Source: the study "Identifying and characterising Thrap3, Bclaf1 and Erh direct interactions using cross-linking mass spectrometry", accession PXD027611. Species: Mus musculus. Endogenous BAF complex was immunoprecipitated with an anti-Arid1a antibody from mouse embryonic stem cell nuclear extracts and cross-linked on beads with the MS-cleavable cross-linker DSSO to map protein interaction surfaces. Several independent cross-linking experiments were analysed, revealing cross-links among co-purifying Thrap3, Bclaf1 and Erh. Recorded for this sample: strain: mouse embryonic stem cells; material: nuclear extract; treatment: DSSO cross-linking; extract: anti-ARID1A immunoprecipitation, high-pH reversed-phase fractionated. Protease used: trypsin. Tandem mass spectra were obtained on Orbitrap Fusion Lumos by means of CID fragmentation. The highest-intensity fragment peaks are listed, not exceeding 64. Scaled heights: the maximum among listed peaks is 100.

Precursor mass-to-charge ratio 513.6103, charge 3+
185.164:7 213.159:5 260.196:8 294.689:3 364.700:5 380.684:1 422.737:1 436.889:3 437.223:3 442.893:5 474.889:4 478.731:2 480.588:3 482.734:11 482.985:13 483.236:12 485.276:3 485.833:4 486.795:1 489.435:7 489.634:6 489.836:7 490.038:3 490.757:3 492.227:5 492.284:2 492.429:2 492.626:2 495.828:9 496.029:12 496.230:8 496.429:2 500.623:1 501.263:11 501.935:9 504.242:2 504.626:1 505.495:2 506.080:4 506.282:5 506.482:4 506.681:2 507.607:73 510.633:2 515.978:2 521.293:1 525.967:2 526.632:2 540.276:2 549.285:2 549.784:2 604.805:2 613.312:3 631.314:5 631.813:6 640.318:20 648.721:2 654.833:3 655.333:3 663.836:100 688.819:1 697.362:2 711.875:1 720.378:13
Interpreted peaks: 260.196 is y2 | 294.689 is y5^2 | 549.285 is y9^2 | 613.312 is y10^2 | 663.836 is y11^2 | 442.893 is y11^3 | 720.378 is y12^2 | 480.588 is y12^3 | 213.159 is b2 | 640.318 is b11^2 | 540.276 is y9-H2O^2 | 654.833 is y11-H2O^2 | 631.314 is b11-H2O^2 | 185.164 is a2 | 507.607 is precursor-H2O^3 | 549.784 is y9^2 isotope | 631.813 is b11-H2O^2 isotope | 655.333 is y11-H2O^2 isotope
Top hit: VLTQQHEDAKELK
Estimated confidence: very high
Mods: none; Matched intensity: 58%; Backbone bonds with an ion: 6 of 12; Protein: Protein Shroom2 (Shroom2, A2ALU4); Position in protein: 1402-1414; Organism: Mus musculus; Measured neutral mass: 1537.809 Da